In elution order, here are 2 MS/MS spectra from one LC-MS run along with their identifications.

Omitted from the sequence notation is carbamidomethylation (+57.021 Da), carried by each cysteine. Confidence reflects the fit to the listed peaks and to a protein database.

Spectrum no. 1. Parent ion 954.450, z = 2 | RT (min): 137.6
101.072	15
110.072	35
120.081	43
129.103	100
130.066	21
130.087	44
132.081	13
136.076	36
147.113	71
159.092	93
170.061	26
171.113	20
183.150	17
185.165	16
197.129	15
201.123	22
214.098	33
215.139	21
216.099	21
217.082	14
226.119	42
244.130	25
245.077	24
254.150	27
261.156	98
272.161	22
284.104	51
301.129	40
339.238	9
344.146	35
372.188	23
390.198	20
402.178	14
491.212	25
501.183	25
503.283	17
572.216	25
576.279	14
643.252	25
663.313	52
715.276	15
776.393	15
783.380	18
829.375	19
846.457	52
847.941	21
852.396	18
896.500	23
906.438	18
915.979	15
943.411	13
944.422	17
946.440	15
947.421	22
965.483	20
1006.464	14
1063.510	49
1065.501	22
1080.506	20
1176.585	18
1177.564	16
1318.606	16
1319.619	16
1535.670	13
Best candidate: WNTDNTLGTEISWENK
Confidence: fairly confident, 90%
Also possible: VDEFVTHN[Deamidated]LSFDEINK - doubtful, 5%
The fragments do not clearly separate these candidates.
Modified residues: none; Calculated monoisotopic mass: 1906.8697 Da; Neutral mass: 1906.885 Da
Assignments, assuming the first: 129.103 is y1-H2O | 130.087 is y1-NH3 | 147.113 is y1 | 159.092 is imm W | 244.130 is y2-NH3 | 254.150 is internal TLG-H2O | 261.156 is y2 | 272.161 is internal TLG | 284.104 is b2-NH3 | 301.129 is b2 | 372.188 is y3-H2O | 390.198 is y3 | 402.178 is b3 | 576.279 is y4 | 663.313 is y5 | 715.276 is b6-NH3 | 776.393 is y6 | 852.396 is y15-H2O++ | 1063.510 is y9 | 1176.585 is y10

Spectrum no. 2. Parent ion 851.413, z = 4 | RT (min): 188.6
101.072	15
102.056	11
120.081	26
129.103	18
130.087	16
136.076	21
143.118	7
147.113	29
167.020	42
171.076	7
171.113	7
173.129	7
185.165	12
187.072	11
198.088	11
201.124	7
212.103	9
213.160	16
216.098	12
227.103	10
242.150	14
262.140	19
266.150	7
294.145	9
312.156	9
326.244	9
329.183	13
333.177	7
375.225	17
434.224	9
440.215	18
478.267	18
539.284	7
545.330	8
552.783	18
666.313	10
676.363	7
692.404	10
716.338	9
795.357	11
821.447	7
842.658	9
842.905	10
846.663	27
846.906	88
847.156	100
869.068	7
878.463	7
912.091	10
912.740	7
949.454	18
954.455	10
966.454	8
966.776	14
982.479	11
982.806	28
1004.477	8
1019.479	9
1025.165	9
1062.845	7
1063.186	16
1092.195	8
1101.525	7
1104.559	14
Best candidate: QSLQVIESAMERDRYMSPMEAQEFGILDK at M+1
Confidence: fairly confident, 85%
Also possible: none close
Modified residues: none; Calculated monoisotopic mass: 3400.6101 Da; Neutral mass: 3401.623 Da (M+1 peak)
Assignments: 101.072 is a1 | 102.056 is imm E | 120.081 is imm F | 129.103 is y1-H2O | 130.087 is y1-NH3 | 136.076 is imm Y | 143.118 is internal GI-CO | 147.113 is y1 | 171.113 is internal GI | 173.129 is internal SL-CO | 185.165 is internal VI-CO | 198.088 is b2-H2O | 201.124 is internal SL | 213.160 is internal VI | 216.098 is b2 | 242.150 is internal LQ | 262.140 is y2 | 312.156 is b3-NH3 | 329.183 is b3 | 375.225 is y3 | 440.215 is b4-NH3 | 539.284 is b5-NH3 | 545.330 is y5 | 692.404 is y6 | 821.447 is y7 | 846.663 is prec-H2O++++ | 846.906 is prec-NH3++++ | 847.156 is prec-NH3++++ isotope | 949.454 is y24+++ | 982.479 is y25+++ | 982.806 is y25+++ isotope | 1004.477 is b17-NH3++ | 1025.165 is y26+++ | 1062.845 is y27+++ | 1063.186 is y27+++ isotope

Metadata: The sample material stems from Homo sapiens. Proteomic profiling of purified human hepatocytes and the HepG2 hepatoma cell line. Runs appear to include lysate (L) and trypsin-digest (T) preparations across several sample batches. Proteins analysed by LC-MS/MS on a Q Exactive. The digesting enzyme was trypsin. Fragmentation by HCD.